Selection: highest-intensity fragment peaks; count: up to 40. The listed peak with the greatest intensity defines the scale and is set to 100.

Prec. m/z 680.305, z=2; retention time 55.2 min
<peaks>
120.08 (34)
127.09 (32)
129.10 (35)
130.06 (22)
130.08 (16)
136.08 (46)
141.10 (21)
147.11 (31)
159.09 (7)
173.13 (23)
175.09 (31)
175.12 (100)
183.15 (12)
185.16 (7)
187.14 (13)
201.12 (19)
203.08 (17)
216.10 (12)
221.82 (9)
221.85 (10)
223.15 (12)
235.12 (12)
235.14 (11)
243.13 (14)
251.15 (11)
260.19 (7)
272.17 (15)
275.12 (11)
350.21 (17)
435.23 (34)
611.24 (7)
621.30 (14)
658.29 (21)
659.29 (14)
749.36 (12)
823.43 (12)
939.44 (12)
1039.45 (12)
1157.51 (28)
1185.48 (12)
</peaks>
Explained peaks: [(175.12, "y1 +R"), (435.23, "y3 +PY"), (621.30, "y4 +W"), (749.36, "y5 +Q"), (1157.51, "y9"), (203.08, "b2 +AM"), (611.24, "b6"), (1185.48, "b10"), (1039.45, "y8-NH3"), (175.09, "a2"), (136.08, "Y immonium"), (159.09, "W immonium")]
Putative peptide: AMTGVEQWPYR with a sodium ion in place of a proton (+21.982 Da) (unlocalised)
Match probability: 0.90
Protein: T-complex protein 1 subunit gamma (Cct3, P80318)
Protein positions: 428-438
Precursor neutral mass: 1358.595 Da

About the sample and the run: Sample: Mus musculus. Sample conditions: material: male germ cells; fraction: fraction 3. Proteolysis: trypsin. Fragmentation by HCD; spectra measured on Q Exactive HF.